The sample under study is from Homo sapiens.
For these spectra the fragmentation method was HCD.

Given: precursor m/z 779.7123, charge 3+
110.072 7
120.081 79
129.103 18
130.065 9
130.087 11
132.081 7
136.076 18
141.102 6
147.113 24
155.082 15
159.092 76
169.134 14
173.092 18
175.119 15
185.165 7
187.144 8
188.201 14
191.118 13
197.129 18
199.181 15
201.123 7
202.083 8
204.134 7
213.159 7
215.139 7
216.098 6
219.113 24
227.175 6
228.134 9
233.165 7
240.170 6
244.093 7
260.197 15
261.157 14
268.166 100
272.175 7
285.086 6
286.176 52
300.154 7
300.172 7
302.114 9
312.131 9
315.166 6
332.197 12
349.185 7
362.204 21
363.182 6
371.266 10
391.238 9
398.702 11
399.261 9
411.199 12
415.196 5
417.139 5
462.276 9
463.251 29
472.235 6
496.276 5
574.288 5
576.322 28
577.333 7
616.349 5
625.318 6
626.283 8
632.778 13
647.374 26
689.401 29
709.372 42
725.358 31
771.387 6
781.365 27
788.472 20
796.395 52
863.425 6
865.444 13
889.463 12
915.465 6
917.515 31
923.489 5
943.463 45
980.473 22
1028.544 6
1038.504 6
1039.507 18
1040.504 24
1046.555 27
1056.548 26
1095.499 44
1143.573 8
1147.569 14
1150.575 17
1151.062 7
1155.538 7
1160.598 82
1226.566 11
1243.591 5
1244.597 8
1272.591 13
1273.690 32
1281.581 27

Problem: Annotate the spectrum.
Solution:
y1+ 147.113
y2+ 204.134
y3+ 261.157
y4+ 362.204
y5+ 463.251
y7+ 647.374
y9+ 865.444
y10+ 980.473
y11+ 1095.499
y12+ 1281.581
b3+ 312.131
b4+ 411.199
b7+ 725.358
b7++ 363.182
b8+ 796.395
b8++ 398.702
b9+ 943.463
b9++ 472.235
b10+ 1056.548
y1-H2O+ 129.103
y1-NH3+ 130.087
y4-NH3++ 173.092
y12-NH3++ 632.778
a9+ 915.465
internal TGG 216.098
internal VTN 315.166
internal AFL 332.197
internal LWD 415.196
internal WDD 417.139
Imm-H 110.072
Imm-F 120.081
Imm-W 159.092

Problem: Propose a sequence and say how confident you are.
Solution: SSHVTNVAFLWDDSMALTTGGK
Probability correct: 99%
Another precursor seems to contribute: ATIINEEVLNAMLK (2+), giving y2+ 260.197, b3+ 286.176, y3+ 391.238, b4+ 399.261, y4+ 462.276, y6+ 689.401, b7+ 771.387, y7+ 788.472, y8+ 917.515, y9+ 1046.555, y10+ 1160.598, y11+ 1273.690